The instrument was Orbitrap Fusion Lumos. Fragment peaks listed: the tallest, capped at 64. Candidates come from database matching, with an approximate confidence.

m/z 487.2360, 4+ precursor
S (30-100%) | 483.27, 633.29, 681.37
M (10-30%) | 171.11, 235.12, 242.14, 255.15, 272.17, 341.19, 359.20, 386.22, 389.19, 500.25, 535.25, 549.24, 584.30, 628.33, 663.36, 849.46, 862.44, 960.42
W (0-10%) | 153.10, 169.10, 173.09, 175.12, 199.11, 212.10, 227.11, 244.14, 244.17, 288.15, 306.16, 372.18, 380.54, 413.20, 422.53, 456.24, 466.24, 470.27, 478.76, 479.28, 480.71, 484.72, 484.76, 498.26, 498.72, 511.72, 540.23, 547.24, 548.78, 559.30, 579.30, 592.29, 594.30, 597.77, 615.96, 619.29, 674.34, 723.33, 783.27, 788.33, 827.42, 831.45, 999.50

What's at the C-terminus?
That is arginine (R).

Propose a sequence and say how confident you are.
TAMRVS[Phospho]PHHPAPTPNPR (near certain, 99%)

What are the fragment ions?
y1 = 175.12; y2 = 272.17; y3 = 386.22; y4 = 483.27; y4^2 = 242.14; y6 = 681.37; y6^2 = 341.19; y8 = 849.46; b2 = 173.09; b8 = 960.42; b8^2 = 480.71; b9^2 = 549.24; b10^2 = 597.77; b11^2 = 633.29; b11^3 = 422.53; y2-NH3 = 255.15; y4-NH3 = 466.24; y6-H2O = 663.36; y8-H2O = 831.45; y9-H2O^2 = 484.76; b6-H3PO4 = 628.33; b8-H3PO4 = 862.44; b9-H3PO4 = 999.50; b9-H3PO4^2 = 500.25; b9-H2O^2 = 540.23; b10-H3PO4^2 = 548.78; b13-H2O^2 = 723.33; internal-PA = 169.10; internal-PT-CO = 171.11; internal-PT = 199.11; internal-PN = 212.10; internal-PH = 235.12; internal-MR = 288.15; internal-HPA = 306.16; internal-PHH = 372.18

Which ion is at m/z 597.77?
At m/z 597.77 the ion is b10^2, which denotes the first 10 residues (TAMRVSPHHP), charge 2+.

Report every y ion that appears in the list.
y1, y2, y3, y4, y6 and y8.

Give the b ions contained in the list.
b2, b8, b9, b10 and b11.